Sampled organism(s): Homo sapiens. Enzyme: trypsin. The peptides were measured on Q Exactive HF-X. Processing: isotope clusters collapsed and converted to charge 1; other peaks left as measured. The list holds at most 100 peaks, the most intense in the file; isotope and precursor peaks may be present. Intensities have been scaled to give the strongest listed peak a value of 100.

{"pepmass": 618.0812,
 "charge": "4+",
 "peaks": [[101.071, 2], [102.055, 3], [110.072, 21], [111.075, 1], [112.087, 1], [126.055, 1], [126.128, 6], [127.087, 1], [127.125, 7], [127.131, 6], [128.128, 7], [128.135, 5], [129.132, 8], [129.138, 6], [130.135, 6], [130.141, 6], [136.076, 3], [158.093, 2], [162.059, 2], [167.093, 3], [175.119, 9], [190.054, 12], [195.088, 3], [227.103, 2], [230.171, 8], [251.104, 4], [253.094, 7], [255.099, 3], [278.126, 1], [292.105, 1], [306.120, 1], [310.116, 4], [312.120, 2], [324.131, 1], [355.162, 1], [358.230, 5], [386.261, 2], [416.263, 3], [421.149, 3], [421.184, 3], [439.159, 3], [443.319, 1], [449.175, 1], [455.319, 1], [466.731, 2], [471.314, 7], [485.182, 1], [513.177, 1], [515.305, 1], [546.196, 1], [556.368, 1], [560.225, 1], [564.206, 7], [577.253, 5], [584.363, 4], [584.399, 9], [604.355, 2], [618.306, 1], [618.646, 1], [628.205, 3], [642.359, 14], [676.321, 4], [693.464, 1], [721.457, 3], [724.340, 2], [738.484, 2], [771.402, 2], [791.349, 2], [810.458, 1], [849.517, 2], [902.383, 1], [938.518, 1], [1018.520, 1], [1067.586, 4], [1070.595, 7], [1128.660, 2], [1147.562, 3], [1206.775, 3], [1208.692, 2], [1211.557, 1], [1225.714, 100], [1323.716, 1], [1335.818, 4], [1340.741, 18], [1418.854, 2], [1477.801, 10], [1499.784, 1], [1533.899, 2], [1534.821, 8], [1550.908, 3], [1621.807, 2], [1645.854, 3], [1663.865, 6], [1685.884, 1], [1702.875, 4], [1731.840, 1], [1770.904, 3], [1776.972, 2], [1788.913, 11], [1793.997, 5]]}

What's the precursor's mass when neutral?
In daltons, 2468.296, from (m/z − 1.00728) × 4.

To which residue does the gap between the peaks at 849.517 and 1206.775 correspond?
The residue mass of lysine (K) with a TMT 6/10/11-plex tag is 357.258, which matches the gap of 357.258.

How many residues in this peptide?
16 residues long.

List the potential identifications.
[TMT6plex]-QILHQK[TMT6plex]ETNQDVQC[Carbamidomethyl]NR
Match confidence: 99%

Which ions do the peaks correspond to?
y1 at 175.12, y4 at 577.25, y5 at 676.32, y6 at 791.35, b1 at 358.23, b2 at 471.31, b3 at 584.40, b4 at 721.46, b5 at 849.52, b6 at 1206.78, b7 at 1335.82, b9 at 1550.91, b11 at 1794.00, y1-NH3 at 158.09, y4-NH3 at 560.23, y7-NH3 at 902.38, y12-NH3 at 1731.84, b8-H2O at 1418.85, b11-NH3 at 1776.97, b12-NH3^2+ at 938.52, a2 at 443.32, a4 at 693.46, imm(Q) at 101.07, imm(E) at 102.06, imm(H) at 110.07, imm(R-NH3) at 112.09, cleaved tag at 230.17, reporter at 126.13, reporter at 127.13, reporter at 127.13, reporter at 128.13, reporter at 128.14, reporter at 129.13, reporter at 129.14, reporter at 130.14, reporter at 130.14, imm(H) isotope at 111.08

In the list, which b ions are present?
b1, b2, b3, b4, b5, b6, b7, b9 and b11.

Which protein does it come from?
N-acetyltransferase ESCO1 (ESCO1, Q5FWF5), residues 349 to 364.

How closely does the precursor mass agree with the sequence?
The m/z calculates to 618.0813, so the error is -0.1 ppm.

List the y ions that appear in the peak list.
y1, y4, y5 and y6.